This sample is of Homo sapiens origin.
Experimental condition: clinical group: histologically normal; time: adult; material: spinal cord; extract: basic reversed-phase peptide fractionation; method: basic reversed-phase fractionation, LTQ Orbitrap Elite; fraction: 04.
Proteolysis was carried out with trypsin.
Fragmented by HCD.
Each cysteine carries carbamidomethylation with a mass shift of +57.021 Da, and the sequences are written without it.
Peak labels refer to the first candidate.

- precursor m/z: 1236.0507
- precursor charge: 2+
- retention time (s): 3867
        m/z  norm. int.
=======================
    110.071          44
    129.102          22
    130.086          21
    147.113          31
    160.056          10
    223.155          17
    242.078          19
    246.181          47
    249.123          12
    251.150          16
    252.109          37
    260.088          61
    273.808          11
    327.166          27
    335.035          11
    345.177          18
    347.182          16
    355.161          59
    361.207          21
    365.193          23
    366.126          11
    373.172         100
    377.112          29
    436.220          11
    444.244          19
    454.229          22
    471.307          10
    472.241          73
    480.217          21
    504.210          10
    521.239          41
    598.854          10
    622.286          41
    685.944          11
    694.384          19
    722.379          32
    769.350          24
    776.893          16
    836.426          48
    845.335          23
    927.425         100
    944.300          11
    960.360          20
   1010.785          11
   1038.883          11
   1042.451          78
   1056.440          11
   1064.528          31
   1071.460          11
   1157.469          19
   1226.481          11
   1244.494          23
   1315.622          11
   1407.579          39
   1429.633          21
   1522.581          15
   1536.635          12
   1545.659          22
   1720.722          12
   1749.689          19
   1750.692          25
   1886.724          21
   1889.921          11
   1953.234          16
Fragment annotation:
- y1+ +K, 147.11
- y2+ +V, 246.18
- y3+ +D, 361.21
- y4+ +C, 521.24
- y5+ +T, 622.29
- y6+ +F, 769.35
- y8+ +GT, 927.43
- y9+ +N(+0.98), 1042.45
- y10+ +D, 1157.47
- y12+ +YS, 1407.58
- y13+ +D, 1522.58
- b3+ +DGS, 260.09
- b4+ +I, 373.17
- b5+ +V, 472.24
- b7+ +IH, 722.38
- b8+ +N, 836.43
- b10+ +LD, 1064.53
- y1-H2O+, 129.10
- y1-NH3+, 130.09
- y4-NH3+, 504.21
- b3-H2O+, 242.08
- b4-H2O+, 355.16
- b5-H2O+, 454.23
- a4+, 345.18
- a5+, 444.24
- a7+, 694.38
- int. IH-CO, 223.16
- int. TF, 249.12
- int. IH, 251.15
- int. HN, 252.11
- int. IHN, 365.19
- int. TCD, 377.11
- int. HNLD, 480.22
- imm(H), 110.07
Candidates, best first: {"DGSIVIHNLDYSDN(+0.98)GTFTCDVK": "99%"}
Modifications: deamidation on N14; Chemical formula: C105H159N27O40S; Calculated mass: 2470.0958 Da; Precursor mass error: -3.6 ppm; Intensity explained: 73%; Bond coverage: 16 of 21; Source protein: Myelin protein P0 (MPZ, P25189); Organism: Homo sapiens; Neutral mass: 2470.087 Da; Residues the ladder does not order: D1-S3, I6-H7, Y11-S12, G15-T16